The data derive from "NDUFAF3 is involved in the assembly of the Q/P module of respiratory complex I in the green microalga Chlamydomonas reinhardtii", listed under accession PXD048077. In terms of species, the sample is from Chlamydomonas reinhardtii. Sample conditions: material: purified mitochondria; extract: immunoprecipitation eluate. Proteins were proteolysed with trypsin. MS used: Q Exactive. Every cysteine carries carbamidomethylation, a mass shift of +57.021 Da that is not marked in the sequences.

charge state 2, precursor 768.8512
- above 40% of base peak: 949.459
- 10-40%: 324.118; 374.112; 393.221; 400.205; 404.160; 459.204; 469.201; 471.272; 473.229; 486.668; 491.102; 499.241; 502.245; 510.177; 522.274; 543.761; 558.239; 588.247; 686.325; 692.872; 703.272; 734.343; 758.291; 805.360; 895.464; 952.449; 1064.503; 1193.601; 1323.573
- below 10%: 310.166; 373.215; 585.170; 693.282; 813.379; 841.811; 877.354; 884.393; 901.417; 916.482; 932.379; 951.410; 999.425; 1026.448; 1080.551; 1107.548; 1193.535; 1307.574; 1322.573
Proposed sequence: TLEEDPGAAMEFAR (99%)
Theoretical neutral mass: 1535.6926 Da | Mass error: -3.1 ppm | Intensity explained: 30% | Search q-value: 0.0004 | Source protein: AAA+ ATPase domain-containing protein (CHLRE_17g739752v5, A0A2K3CRM9) | Location: 407-420 | Stretches of unproven order: T1-L2, P6-A9, F12-R14
Annotation: y3 (393.221), y4 (522.274), y9 (949.459), y10 (1064.503), y11 (1193.535), y12 (1322.573), b4 (473.229), b5 (588.247), b9 (884.393)